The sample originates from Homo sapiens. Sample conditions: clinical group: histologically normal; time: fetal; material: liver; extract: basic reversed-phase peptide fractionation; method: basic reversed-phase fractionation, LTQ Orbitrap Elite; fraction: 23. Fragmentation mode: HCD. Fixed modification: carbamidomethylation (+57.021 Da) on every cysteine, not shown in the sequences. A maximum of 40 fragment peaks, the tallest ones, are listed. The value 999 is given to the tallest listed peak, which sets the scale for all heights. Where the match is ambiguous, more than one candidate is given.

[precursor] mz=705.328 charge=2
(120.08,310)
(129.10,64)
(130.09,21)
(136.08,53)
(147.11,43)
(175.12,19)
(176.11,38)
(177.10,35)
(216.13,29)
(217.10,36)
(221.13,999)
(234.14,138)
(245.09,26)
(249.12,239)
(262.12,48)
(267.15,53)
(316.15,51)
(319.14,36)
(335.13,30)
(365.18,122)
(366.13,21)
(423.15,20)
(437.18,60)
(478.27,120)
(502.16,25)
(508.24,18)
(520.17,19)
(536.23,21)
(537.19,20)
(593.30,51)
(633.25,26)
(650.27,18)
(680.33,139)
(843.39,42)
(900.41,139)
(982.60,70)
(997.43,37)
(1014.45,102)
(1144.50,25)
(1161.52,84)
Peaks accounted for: 120.08 is immonium F; 129.10 is y1-H2O; 130.09 is y1-NH3; 136.08 is immonium Y; 147.11 is y1; 216.13 is y2-H2O; 221.13 is a2; 234.14 is y2; 249.12 is b2; 262.12 is internal FN; 316.15 is internal SDL; 319.14 is internal FNG; 335.13 is internal NGY; 365.18 is y3; 366.13 is internal YSD; 423.15 is internal GYSD; 478.27 is y4; 593.30 is y5; 680.33 is y6; 843.39 is y7; 900.41 is y8; 997.43 is y9-NH3; 1014.45 is y9; 1144.50 is y10-NH3; 1161.52 is y10
Sequence: TFFNGYSDLMSK [confident, 99%]
Intensity explained: 86%
Bonds covered: 10 of 11
Source protein: Microsomal triglyceride transfer protein large subunit (MTTP, P55157)
Position in protein: 705-716
Organism: Homo sapiens
Neutral mass: 1408.641 Da
Residues whose order the peaks leave open: T1-F2